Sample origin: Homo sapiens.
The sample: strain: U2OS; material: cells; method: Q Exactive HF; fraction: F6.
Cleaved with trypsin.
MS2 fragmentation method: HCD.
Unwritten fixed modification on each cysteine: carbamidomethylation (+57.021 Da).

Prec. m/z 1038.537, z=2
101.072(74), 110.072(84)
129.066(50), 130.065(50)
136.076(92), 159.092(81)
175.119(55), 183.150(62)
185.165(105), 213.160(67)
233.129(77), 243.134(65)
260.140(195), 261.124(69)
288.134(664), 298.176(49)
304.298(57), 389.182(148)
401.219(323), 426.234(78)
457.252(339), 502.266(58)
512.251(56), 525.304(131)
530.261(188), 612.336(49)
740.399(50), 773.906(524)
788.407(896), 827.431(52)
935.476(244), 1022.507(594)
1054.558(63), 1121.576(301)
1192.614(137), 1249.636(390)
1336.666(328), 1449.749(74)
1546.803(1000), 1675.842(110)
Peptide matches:
  TWLEPLSGAVSFPSFPAGGR (prob. 99%)
Elemental formula: C97H142N24O27
Theoretical neutral mass: 2075.0476 Da
Share of listed intensity explained: 89%
Backbone bonds with an ion: 13 of 19
Source protein: Homeobox protein Hox-C9 (HOXC9, P31274)
Position in protein: 95-114
Species: Homo sapiens
Precursor neutral mass: 2075.059 Da
Fragment assignments:
GA-CO internal: 101.07
GA internal: 129.07
immonium W: 159.09
y1: 175.12
LE internal: 243.13
a2: 260.14
b2: 288.13
PLS internal: 298.18
b3: 401.22
PLSGA internal: 426.23
y5: 457.25
a4: 502.27
b4-H2O: 512.25
PLSGAV internal: 525.30
b4: 530.26
b6: 740.40
y16++: 773.91
y8: 788.41
b7: 827.43
y9: 935.48
y10: 1022.51
b10: 1054.56
y11: 1121.58
y12: 1192.61
y13: 1249.64
y14: 1336.67
y15: 1449.75
y16: 1546.80
y17: 1675.84